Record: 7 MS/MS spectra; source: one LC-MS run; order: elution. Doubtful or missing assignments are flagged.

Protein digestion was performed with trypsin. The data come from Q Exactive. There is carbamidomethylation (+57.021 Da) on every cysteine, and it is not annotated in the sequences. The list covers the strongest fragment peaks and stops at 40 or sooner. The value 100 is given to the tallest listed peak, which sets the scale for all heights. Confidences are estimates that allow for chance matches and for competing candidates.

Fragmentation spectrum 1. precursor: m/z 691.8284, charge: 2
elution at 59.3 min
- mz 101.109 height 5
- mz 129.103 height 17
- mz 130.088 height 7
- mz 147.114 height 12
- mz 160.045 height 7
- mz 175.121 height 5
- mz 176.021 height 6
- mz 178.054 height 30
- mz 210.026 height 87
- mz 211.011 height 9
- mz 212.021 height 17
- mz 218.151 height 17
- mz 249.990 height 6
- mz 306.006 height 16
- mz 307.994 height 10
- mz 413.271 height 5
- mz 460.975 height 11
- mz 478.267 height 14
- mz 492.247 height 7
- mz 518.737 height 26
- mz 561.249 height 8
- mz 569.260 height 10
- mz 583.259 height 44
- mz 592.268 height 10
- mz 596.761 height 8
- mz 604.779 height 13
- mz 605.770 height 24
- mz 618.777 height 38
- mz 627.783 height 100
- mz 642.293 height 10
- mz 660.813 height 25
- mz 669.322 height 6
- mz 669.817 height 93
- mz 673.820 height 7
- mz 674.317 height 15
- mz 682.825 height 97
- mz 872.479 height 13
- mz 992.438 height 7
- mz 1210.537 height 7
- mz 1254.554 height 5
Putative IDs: {"VGNEGVITVEEAK plus a potassium ion in place of a proton (+37.956 Da), site not determined": 0.40, "another sequence or form": 0.60}
Ion assignments:
- mz 101.109 height 5 label imm K
- mz 129.103 height 17 label a2
- mz 130.088 height 7 label y1-17
- mz 147.114 height 12 label y1
- mz 160.045 height 7 label none
- mz 175.121 height 5 label none
- mz 176.021 height 6 label none
- mz 178.054 height 30 label none
- mz 210.026 height 87 label none
- mz 211.011 height 9 label none
- mz 212.021 height 17 label none
- mz 218.151 height 17 label y2
- mz 249.990 height 6 label none
- mz 306.006 height 16 label none
- mz 307.994 height 10 label none
- mz 413.271 height 5 label none
- mz 460.975 height 11 label none
- mz 478.267 height 14 label none
- mz 492.247 height 7 label y9^2
- mz 518.737 height 26 label none
- mz 561.249 height 8 label none
- mz 569.260 height 10 label none
- mz 583.259 height 44 label none
- mz 592.268 height 10 label none
- mz 596.761 height 8 label none
- mz 604.779 height 13 label y11-18^2
- mz 605.770 height 24 label none
- mz 618.777 height 38 label none
- mz 627.783 height 100 label none
- mz 642.293 height 10 label y12^2
- mz 660.813 height 25 label none
- mz 669.322 height 6 label none
- mz 669.817 height 93 label none
- mz 673.820 height 7 label none
- mz 674.317 height 15 label none
- mz 682.825 height 97 label precursor-18^2
- mz 872.479 height 13 label none
- mz 992.438 height 7 label none
- mz 1210.537 height 7 label none
- mz 1254.554 height 5 label none

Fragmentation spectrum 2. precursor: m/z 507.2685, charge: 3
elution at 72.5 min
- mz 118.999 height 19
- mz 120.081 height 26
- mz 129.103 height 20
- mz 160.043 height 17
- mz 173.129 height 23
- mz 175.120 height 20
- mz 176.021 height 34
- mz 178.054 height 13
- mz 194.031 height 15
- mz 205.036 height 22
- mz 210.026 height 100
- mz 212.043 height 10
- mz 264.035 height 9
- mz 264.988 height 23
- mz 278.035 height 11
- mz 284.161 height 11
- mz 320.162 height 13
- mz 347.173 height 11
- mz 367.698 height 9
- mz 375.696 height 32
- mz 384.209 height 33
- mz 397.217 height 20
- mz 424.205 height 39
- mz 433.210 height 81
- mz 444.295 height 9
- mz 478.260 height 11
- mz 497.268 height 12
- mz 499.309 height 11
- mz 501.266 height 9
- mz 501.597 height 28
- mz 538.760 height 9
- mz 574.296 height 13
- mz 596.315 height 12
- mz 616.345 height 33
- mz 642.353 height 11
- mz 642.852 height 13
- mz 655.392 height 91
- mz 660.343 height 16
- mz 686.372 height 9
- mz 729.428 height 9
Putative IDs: {"SLQAALKDPNVVAR and a calcium ion in place of two protons (+37.947 Da), position not fixed by the fragments": 0.40, "another sequence or form": 0.60}
Ion assignments:
- mz 118.999 height 19 label none
- mz 120.081 height 26 label none
- mz 129.103 height 20 label none
- mz 160.043 height 17 label none
- mz 173.129 height 23 label a2
- mz 175.120 height 20 label y1
- mz 176.021 height 34 label none
- mz 178.054 height 13 label none
- mz 194.031 height 15 label none
- mz 205.036 height 22 label none
- mz 210.026 height 100 label none
- mz 212.043 height 10 label none
- mz 264.035 height 9 label none
- mz 264.988 height 23 label none
- mz 278.035 height 11 label none
- mz 284.161 height 11 label none
- mz 320.162 height 13 label none
- mz 347.173 height 11 label none
- mz 367.698 height 9 label none
- mz 375.696 height 32 label none
- mz 384.209 height 33 label none
- mz 397.217 height 20 label none
- mz 424.205 height 39 label b8-18^2
- mz 433.210 height 81 label b8^2
- mz 444.295 height 9 label y4
- mz 478.260 height 11 label y13^3
- mz 497.268 height 12 label none
- mz 499.309 height 11 label none
- mz 501.266 height 9 label precursor-18^3
- mz 501.597 height 28 label precursor-17^3
- mz 538.760 height 9 label b10^2
- mz 574.296 height 13 label none
- mz 596.315 height 12 label y11^2
- mz 616.345 height 33 label none
- mz 642.353 height 11 label none
- mz 642.852 height 13 label none
- mz 655.392 height 91 label y6
- mz 660.343 height 16 label y12^2
- mz 686.372 height 9 label none
- mz 729.428 height 9 label none

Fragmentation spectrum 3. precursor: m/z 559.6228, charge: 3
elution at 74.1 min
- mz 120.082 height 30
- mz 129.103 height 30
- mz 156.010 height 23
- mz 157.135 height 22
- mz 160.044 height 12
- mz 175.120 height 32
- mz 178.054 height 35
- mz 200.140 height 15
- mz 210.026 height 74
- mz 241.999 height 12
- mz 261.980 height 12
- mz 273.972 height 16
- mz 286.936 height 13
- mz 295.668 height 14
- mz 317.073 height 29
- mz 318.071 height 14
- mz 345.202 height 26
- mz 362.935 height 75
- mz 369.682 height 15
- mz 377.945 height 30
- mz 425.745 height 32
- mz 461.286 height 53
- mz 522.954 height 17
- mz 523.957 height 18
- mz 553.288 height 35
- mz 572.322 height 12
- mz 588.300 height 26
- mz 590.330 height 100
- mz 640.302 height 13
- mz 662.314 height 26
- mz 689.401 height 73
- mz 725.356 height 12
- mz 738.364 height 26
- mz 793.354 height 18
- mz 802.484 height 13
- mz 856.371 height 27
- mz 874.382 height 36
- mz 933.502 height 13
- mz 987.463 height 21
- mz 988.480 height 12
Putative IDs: {"EAEKEASEIVESAKR selected as M+1": 0.90}
Formula: C69H118N20O28 | Calculated monoisotopic mass: 1674.8424 Da | Matched intensity: 42% | Order not fixed by the main ion series: E1-E8, S12-K14
Ion assignments:
- mz 120.082 height 30 label none
- mz 129.103 height 30 label none
- mz 156.010 height 23 label none
- mz 157.135 height 22 label none
- mz 160.044 height 12 label none
- mz 175.120 height 32 label y1
- mz 178.054 height 35 label none
- mz 200.140 height 15 label int(AK)
- mz 210.026 height 74 label none
- mz 241.999 height 12 label none
- mz 261.980 height 12 label none
- mz 273.972 height 16 label none
- mz 286.936 height 13 label none
- mz 295.668 height 14 label y5^2
- mz 317.073 height 29 label none
- mz 318.071 height 14 label none
- mz 345.202 height 26 label y6^2
- mz 362.935 height 75 label none
- mz 369.682 height 15 label none
- mz 377.945 height 30 label none
- mz 425.745 height 32 label none
- mz 461.286 height 53 label y4
- mz 522.954 height 17 label none
- mz 523.957 height 18 label none
- mz 553.288 height 35 label precursor-18^3
- mz 572.322 height 12 label y5-18
- mz 588.300 height 26 label none
- mz 590.330 height 100 label y5
- mz 640.302 height 13 label b6-18
- mz 662.314 height 26 label none
- mz 689.401 height 73 label y6
- mz 725.356 height 12 label none
- mz 738.364 height 26 label none
- mz 793.354 height 18 label none
- mz 802.484 height 13 label y7
- mz 856.371 height 27 label b8-18
- mz 874.382 height 36 label b8
- mz 933.502 height 13 label none
- mz 987.463 height 21 label b9
- mz 988.480 height 12 label none

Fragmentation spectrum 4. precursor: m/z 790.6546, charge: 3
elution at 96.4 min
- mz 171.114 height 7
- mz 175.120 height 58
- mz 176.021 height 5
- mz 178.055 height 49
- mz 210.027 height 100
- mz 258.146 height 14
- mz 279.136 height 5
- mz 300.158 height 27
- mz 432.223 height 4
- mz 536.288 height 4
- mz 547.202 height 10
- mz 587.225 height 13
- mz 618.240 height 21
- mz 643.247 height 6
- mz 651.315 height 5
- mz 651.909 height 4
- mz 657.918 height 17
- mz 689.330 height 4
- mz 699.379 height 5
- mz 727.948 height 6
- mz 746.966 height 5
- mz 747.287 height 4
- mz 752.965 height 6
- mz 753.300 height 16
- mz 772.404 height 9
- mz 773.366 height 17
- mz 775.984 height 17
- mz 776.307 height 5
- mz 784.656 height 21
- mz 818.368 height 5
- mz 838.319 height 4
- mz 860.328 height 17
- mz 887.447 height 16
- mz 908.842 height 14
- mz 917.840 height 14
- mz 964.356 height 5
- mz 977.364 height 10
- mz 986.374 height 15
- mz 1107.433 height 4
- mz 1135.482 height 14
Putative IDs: {"IGEVHDGAATMDWMEQEQER, carrying a potassium ion in place of a proton (+37.956 Da) at an undetermined site": 0.90}
Ion assignments:
- mz 171.114 height 7 label b2
- mz 175.120 height 58 label y1
- mz 176.021 height 5 label none
- mz 178.055 height 49 label none
- mz 210.027 height 100 label none
- mz 258.146 height 14 label none
- mz 279.136 height 5 label none
- mz 300.158 height 27 label b3
- mz 432.223 height 4 label y3
- mz 536.288 height 4 label b5
- mz 547.202 height 10 label none
- mz 587.225 height 13 label none
- mz 618.240 height 21 label b12^2
- mz 643.247 height 6 label none
- mz 651.315 height 5 label b6
- mz 651.909 height 4 label none
- mz 657.918 height 17 label none
- mz 689.330 height 4 label y5
- mz 699.379 height 5 label none
- mz 727.948 height 6 label none
- mz 746.966 height 5 label none
- mz 747.287 height 4 label none
- mz 752.965 height 6 label y19^3
- mz 753.300 height 16 label y19^3+i
- mz 772.404 height 9 label none
- mz 773.366 height 17 label none
- mz 775.984 height 17 label none
- mz 776.307 height 5 label none
- mz 784.656 height 21 label precursor-18^3
- mz 818.368 height 5 label y6
- mz 838.319 height 4 label none
- mz 860.328 height 17 label y14^2
- mz 887.447 height 16 label none
- mz 908.842 height 14 label y15-18^2
- mz 917.840 height 14 label y15^2
- mz 964.356 height 5 label none
- mz 977.364 height 10 label y16-18^2
- mz 986.374 height 15 label y16^2
- mz 1107.433 height 4 label none
- mz 1135.482 height 14 label y8

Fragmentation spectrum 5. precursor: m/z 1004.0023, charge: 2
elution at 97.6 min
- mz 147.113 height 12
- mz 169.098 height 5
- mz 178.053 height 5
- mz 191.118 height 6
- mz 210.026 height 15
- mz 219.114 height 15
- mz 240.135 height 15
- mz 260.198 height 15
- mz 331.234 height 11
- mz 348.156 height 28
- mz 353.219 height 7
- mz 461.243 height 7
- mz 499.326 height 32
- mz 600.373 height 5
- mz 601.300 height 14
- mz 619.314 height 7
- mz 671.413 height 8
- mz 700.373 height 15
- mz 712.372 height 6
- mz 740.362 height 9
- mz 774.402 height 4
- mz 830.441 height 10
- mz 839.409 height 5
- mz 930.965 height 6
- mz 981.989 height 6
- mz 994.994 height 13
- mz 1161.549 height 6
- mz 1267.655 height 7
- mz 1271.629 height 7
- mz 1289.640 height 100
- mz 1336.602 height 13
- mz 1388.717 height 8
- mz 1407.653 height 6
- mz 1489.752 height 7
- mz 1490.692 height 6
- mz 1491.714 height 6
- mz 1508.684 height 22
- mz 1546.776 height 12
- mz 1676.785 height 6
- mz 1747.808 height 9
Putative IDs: {"FAELGTVPSPEADATPAALK with a sodium ion in place of a proton (+21.982 Da); the site is not settled": 0.90}
Ion assignments:
- mz 147.113 height 12 label y1
- mz 169.098 height 5 label int(PA)
- mz 178.053 height 5 label none
- mz 191.118 height 6 label a2
- mz 210.026 height 15 label none
- mz 219.114 height 15 label b2
- mz 240.135 height 15 label int(PAA)
- mz 260.198 height 15 label y2
- mz 331.234 height 11 label y3
- mz 348.156 height 28 label b3
- mz 353.219 height 7 label int(PAAL)
- mz 461.243 height 7 label b4
- mz 499.326 height 32 label y5
- mz 600.373 height 5 label y6
- mz 601.300 height 14 label b6-18
- mz 619.314 height 7 label b6
- mz 671.413 height 8 label y7
- mz 700.373 height 15 label b7-18
- mz 712.372 height 6 label none
- mz 740.362 height 9 label none
- mz 774.402 height 4 label none
- mz 830.441 height 10 label y17^2
- mz 839.409 height 5 label none
- mz 930.965 height 6 label none
- mz 981.989 height 6 label none
- mz 994.994 height 13 label precursor-18^2
- mz 1161.549 height 6 label none
- mz 1267.655 height 7 label none
- mz 1271.629 height 7 label y13-18
- mz 1289.640 height 100 label y13
- mz 1336.602 height 13 label b13
- mz 1388.717 height 8 label y14
- mz 1407.653 height 6 label b14
- mz 1489.752 height 7 label y15
- mz 1490.692 height 6 label b15-18
- mz 1491.714 height 6 label none
- mz 1508.684 height 22 label b15
- mz 1546.776 height 12 label y16
- mz 1676.785 height 6 label b17
- mz 1747.808 height 9 label b18

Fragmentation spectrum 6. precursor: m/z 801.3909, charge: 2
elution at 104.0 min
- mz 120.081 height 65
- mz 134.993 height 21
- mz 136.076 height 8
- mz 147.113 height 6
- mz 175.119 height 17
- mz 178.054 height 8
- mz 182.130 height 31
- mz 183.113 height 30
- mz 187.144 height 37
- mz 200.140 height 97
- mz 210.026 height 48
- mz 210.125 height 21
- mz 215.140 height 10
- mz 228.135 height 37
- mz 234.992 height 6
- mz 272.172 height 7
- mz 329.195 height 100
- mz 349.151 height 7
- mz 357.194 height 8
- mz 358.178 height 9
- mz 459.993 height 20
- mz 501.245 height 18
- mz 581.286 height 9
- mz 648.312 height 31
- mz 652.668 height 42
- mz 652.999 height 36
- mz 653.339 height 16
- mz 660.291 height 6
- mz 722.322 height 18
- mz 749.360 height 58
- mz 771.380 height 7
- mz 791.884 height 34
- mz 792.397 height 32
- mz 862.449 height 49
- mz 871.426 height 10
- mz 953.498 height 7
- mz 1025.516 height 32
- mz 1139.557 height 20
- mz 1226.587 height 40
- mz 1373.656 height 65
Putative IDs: {"QVFSNYLTFGDGPR selected as M+1": 0.99}
Formula: C73H105N19O22 | Calculated monoisotopic mass: 1599.7682 Da | Matched intensity: 70% | Order not fixed by the main ion series: Q1-V2, G10-D11
Ion assignments:
- mz 120.081 height 65 label imm F
- mz 134.993 height 21 label none
- mz 136.076 height 8 label imm Y
- mz 147.113 height 6 label none
- mz 175.119 height 17 label y1
- mz 178.054 height 8 label none
- mz 182.130 height 31 label none
- mz 183.113 height 30 label none
- mz 187.144 height 37 label int(LT-28)
- mz 200.140 height 97 label a2
- mz 210.026 height 48 label none
- mz 210.125 height 21 label b2-18
- mz 215.140 height 10 label int(LT)
- mz 228.135 height 37 label b2
- mz 234.992 height 6 label none
- mz 272.172 height 7 label y2
- mz 329.195 height 100 label y3
- mz 349.151 height 7 label int(FSN)
- mz 357.194 height 8 label b3-18
- mz 358.178 height 9 label b3-17
- mz 459.993 height 20 label none
- mz 501.245 height 18 label y5
- mz 581.286 height 9 label none
- mz 648.312 height 31 label y6
- mz 652.668 height 42 label none
- mz 652.999 height 36 label none
- mz 653.339 height 16 label none
- mz 660.291 height 6 label none
- mz 722.322 height 18 label b6-17
- mz 749.360 height 58 label y7
- mz 771.380 height 7 label none
- mz 791.884 height 34 label precursor-18^2
- mz 792.397 height 32 label none
- mz 862.449 height 49 label y8
- mz 871.426 height 10 label none
- mz 953.498 height 7 label none
- mz 1025.516 height 32 label y9
- mz 1139.557 height 20 label y10
- mz 1226.587 height 40 label y11
- mz 1373.656 height 65 label y12

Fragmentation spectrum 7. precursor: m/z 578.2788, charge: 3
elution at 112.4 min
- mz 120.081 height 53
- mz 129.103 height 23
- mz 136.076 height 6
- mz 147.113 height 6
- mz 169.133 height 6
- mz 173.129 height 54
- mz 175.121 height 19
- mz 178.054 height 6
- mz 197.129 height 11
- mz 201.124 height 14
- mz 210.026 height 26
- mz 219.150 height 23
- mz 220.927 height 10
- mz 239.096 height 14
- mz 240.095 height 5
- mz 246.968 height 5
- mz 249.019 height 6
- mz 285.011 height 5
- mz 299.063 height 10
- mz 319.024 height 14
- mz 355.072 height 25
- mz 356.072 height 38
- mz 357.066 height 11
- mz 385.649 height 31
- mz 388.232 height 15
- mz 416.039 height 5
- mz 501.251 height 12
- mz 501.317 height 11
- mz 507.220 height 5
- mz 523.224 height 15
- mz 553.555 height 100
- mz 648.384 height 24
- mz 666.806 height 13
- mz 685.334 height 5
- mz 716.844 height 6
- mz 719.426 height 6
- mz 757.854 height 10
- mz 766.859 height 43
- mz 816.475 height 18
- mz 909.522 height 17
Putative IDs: {"TVTVSEDFPAFIVNR + a calcium ion in place of two protons (+37.947 Da) (site open)": 0.90}
Ion assignments:
- mz 120.081 height 53 label imm F
- mz 129.103 height 23 label none
- mz 136.076 height 6 label none
- mz 147.113 height 6 label none
- mz 169.133 height 6 label none
- mz 173.129 height 54 label a2
- mz 175.121 height 19 label y1
- mz 178.054 height 6 label none
- mz 197.129 height 11 label none
- mz 201.124 height 14 label b2
- mz 210.026 height 26 label none
- mz 219.150 height 23 label none
- mz 220.927 height 10 label none
- mz 239.096 height 14 label none
- mz 240.095 height 5 label none
- mz 246.968 height 5 label none
- mz 249.019 height 6 label none
- mz 285.011 height 5 label none
- mz 299.063 height 10 label none
- mz 319.024 height 14 label none
- mz 355.072 height 25 label none
- mz 356.072 height 38 label none
- mz 357.066 height 11 label none
- mz 385.649 height 31 label none
- mz 388.232 height 15 label y3
- mz 416.039 height 5 label none
- mz 501.251 height 12 label none
- mz 501.317 height 11 label y4
- mz 507.220 height 5 label none
- mz 523.224 height 15 label none
- mz 553.555 height 100 label none
- mz 648.384 height 24 label y5
- mz 666.806 height 13 label y11^2
- mz 685.334 height 5 label none
- mz 716.844 height 6 label none
- mz 719.426 height 6 label y6
- mz 757.854 height 10 label y13-18^2
- mz 766.859 height 43 label y13^2
- mz 816.475 height 18 label y7
- mz 909.522 height 17 label none